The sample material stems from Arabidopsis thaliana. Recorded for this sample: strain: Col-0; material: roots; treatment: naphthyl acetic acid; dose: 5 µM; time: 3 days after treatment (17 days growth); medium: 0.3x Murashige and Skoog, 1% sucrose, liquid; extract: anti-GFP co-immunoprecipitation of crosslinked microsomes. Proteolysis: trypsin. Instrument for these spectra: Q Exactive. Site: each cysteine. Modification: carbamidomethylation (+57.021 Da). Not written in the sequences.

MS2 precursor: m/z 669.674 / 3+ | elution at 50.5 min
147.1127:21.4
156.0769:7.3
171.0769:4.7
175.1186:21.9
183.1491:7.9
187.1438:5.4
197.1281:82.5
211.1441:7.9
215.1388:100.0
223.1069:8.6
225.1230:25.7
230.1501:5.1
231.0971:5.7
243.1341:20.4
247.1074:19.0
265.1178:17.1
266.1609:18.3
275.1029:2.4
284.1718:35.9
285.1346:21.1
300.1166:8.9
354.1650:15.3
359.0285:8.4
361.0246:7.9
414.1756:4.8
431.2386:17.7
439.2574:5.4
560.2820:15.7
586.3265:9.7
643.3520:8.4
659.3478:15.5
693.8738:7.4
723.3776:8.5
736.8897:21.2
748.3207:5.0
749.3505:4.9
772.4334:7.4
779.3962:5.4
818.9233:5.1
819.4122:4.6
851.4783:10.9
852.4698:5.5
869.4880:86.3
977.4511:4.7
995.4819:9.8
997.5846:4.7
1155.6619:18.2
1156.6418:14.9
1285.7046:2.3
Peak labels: 147.1127 y1 +K, 284.1718 y2 +H, 431.2386 y3 +F, 560.2820 y4 +E, 659.3478 y5 +V, 772.4334 y6 +L, 869.4880 y7 +P, 997.5846 y8 +K, 1155.6619 y10 +GT, 736.8897 y13(2+) +STE, 243.1341 b2 +EL, 266.1609 y2-18, 851.4783 y7-18, 225.1230 b2-18, 354.1650 b3-18, 215.1388 a2, 183.1491 internal-PL-28, 211.1441 internal-PL, 230.1501 internal-TK, 231.0971 internal-TE, 285.1346 internal-FH, 414.1756 internal-EFH, 439.2574 internal-PLVE, 586.3265 internal-PLVEF, 723.3776 internal-PLVEFH
Peptide: ELEYSTEGTKPLVEFHK, 99%
Monoisotopic mass: 2005.9997 Da
Intensity explained: 65%
Protein's organism: Arabidopsis thaliana
Observed mass: 2006.000 Da
Residues the ladder does not order: E1-L2, E3-Y4, S5-E7, G8-T9